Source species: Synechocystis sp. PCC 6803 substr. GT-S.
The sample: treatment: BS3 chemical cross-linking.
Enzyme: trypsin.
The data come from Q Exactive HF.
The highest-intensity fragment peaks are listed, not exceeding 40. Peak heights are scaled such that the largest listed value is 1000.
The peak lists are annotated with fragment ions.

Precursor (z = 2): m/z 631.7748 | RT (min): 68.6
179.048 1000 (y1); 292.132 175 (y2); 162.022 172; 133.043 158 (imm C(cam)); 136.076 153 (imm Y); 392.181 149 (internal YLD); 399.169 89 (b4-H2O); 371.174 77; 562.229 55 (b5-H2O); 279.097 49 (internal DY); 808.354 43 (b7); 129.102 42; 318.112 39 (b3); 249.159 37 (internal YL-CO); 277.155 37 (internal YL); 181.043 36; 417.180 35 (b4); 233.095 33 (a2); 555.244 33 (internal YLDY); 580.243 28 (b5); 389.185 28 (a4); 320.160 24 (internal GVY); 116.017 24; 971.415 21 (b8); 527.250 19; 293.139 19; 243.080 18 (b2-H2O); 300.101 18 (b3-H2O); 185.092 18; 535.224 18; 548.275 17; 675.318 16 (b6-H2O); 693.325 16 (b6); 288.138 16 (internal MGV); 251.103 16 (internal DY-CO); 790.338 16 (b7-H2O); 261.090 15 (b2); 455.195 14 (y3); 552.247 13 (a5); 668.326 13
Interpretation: EMGVYLDYIC(cam)
Probability: 0.99
Runners-up: none in contention
Chemical formula: C56H83N11O18S2
Error: -0.7 ppm
Matched intensity: 84%
Cleavages seen: 8 of 9
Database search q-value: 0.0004
From protein: Allophycocyanin beta chain (apcB, Q01952)
Residues: 148-157
Organism: Synechocystis sp.
Specificity: one end was not made by the enzyme
Stretches of unproven order: E1-M2